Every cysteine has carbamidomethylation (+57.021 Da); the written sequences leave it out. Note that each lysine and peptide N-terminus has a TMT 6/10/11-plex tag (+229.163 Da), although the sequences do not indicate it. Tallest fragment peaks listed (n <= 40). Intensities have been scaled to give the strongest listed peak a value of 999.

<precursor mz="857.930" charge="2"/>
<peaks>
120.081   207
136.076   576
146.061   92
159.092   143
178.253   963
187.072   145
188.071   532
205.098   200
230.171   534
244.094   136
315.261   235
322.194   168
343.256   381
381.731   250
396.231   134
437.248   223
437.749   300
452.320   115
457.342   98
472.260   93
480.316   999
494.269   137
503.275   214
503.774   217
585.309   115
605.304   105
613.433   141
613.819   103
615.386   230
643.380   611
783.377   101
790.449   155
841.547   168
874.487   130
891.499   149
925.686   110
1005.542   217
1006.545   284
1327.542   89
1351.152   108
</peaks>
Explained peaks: 205.098 is y1, 343.256 is b1, 480.316 is b2, 643.380 is b3, 790.449 is b4, 891.499 is b5, 1005.542 is b6, 503.275 is b6++, 494.269 is b6-H2O++, 315.261 is a1, 452.320 is a2, 615.386 is a3, 187.072 is internal-GE, 244.094 is internal-GEG, 120.081 is imm F, 136.076 is imm Y, 159.092 is imm W, 230.171 is tag ion, 503.774 is b6++ M+1
Interpretation: IHYFTNYGEGVW (99%)
PTMs: only the fixed ones; Formula: C80[13C]4H112N17[15N]O21; Calculated mass: 1713.8354 Da; Matched intensity: 57%; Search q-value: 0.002; Organism: Desulfitobacterium hafniense; Neutral mass: 1713.845 Da

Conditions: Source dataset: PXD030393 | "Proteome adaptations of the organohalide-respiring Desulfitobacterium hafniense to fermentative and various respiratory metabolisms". organism=Desulfitobacterium hafniense DCB-2. Recorded for this sample: strain: DCB-2; material: cells; extract: OFF-Gel peptide fraction; fraction: 05. Digestion was done with trypsin. Spectra were acquired by HCD fragmentation; the instrument was Orbitrap Fusion Lumos.